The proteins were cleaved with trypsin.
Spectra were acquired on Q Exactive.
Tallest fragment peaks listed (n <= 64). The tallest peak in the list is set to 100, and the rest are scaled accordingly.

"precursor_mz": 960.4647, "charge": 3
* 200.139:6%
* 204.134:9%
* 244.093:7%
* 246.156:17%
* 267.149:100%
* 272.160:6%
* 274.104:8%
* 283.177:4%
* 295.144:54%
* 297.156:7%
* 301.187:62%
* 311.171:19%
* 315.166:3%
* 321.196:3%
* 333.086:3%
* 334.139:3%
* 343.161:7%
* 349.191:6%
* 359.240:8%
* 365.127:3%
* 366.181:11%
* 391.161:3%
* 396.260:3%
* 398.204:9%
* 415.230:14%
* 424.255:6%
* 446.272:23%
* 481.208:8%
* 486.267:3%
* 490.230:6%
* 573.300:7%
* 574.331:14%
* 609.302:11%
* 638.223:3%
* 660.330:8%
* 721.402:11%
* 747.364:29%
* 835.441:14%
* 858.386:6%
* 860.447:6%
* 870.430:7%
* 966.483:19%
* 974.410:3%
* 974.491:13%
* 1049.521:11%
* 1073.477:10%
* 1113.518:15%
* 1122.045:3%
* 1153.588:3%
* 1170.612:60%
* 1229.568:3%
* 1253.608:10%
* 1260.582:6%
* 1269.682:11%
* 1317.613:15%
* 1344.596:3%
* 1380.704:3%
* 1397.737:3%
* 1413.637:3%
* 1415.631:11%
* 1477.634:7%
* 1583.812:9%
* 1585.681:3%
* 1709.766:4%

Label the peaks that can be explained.
y_2 +GK at 204.134, y_3 +P at 301.187, y_4 +N at 415.230, y_5 +A at 486.267, y_6 +S at 573.300, y_7 +S at 660.330, y_8 +S at 747.364, y_9 +I at 860.447, y_10 +N at 974.491, y_12 +PV at 1170.612, y_13 +V at 1269.682, y_14 +Q at 1397.737, y_15 +W at 1583.812, y_21^2+ at 1122.045, b_2 +FF at 295.144, b_3 +A at 366.181, b_4 +D at 481.208, b_15 at 1709.766, y_3-H2O at 283.177, y_4-NH3 at 398.204, y_12-NH3 at 1153.588, y_14-NH3 at 1380.704, a_2 at 267.149, internal-ADG at 244.093, internal-VSQ-H2O at 297.156, internal-PVN at 311.171, internal-VSQ at 315.166, internal-FAD at 334.139, internal-ADGV at 343.161, internal-FADG at 391.161, internal-QVPV at 424.255

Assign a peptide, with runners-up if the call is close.
FFADGVSQGSYHWQVPVNISSSANPGK
How sure: 0.99

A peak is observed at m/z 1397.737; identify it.
The ion at m/z 1397.737 is y_14, corresponding to the last 14 residues (QVPVNISSSANPGK), charge 1+.

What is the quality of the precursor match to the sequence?
theoretical_mz=960.4631; error=+1.7 ppm.

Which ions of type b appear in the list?
b2, b3, b4 and b15.

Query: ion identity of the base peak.
m/z 267.149 is identified as a_2, representing the first 2 residues (FF), charge 1+, minus CO.